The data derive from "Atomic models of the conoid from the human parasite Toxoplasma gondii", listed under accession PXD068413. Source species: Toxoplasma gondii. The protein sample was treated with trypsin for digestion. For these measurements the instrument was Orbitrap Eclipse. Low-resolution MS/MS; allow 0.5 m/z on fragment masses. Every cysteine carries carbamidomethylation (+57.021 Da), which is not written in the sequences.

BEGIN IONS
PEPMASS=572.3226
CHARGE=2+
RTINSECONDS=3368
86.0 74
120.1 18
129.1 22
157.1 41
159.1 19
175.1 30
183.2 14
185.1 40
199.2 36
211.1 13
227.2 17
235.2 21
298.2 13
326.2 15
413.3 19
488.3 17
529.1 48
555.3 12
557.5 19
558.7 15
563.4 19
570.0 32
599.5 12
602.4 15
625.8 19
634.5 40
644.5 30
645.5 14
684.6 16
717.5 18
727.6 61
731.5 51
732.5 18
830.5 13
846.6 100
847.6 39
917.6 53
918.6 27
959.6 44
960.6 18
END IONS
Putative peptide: SPLDSSGLIVR, very strong
Modifications: none
Monoisotopic mass: 1142.6295 Da
Precursor error: +1.0 ppm
Cleavages seen: 7 of 10
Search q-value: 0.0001
Species: Toxoplasma gondii
Labelled peaks: 86.0: Imm-L/I, 157.1: a2 or y1-H2O, 175.1: y1, 185.1: b2, 298.2: b3, 413.3: b4, 529.1: y10++, 557.5: y5, 563.4: parent-H2O++, 644.5: y6, 645.5: y6 isotope, 731.5: y7, 732.5: y7 isotope, 846.6: y8, 847.6: y8 isotope, 959.6: y9, 960.6: y9 isotope